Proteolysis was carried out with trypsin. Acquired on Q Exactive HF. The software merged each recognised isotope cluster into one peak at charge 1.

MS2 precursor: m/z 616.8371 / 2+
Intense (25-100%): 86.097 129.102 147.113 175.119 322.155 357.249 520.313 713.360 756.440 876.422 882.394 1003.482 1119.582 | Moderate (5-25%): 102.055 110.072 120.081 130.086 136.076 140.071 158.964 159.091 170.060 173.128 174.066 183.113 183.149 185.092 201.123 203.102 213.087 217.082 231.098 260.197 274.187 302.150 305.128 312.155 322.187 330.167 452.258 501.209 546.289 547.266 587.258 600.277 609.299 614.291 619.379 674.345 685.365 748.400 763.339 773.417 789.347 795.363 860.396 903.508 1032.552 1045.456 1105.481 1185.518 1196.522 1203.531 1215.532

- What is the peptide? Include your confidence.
  ISEFHVYPLK 99%

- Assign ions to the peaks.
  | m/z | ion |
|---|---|
| 86.097 | imm. L/I |
| 102.055 | imm. E |
| 110.072 | imm. H |
| 120.081 | imm. F |
| 129.102 | y1-H2O+ |
| 130.086 | y1-NH3+ |
| 136.076 | imm. Y |
| 147.113 | y1+ |
| 173.128 | a2+ |
| 183.113 | b2-H2O+ |
| 201.123 | b2+ |
| 217.082 | SE internal |
| 260.197 | y2+ |
| 312.155 | b3-H2O+ |
| 330.167 | b3+ |
| 357.249 | y3+ |
| 452.258 | y7++ |
| 501.209 | SEFH internal |
| 520.313 | y4+ |
| 547.266 | FHVY internal |
| 614.291 | b5+ |
| 619.379 | y5+ |
| 685.365 | a6+ |
| 713.360 | b6+ |
| 756.440 | y6+ |
| 876.422 | b7+ |
| 903.508 | y7+ |
| 1032.552 | y8+ |
| 1119.582 | y9+ |

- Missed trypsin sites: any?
  Count: 0.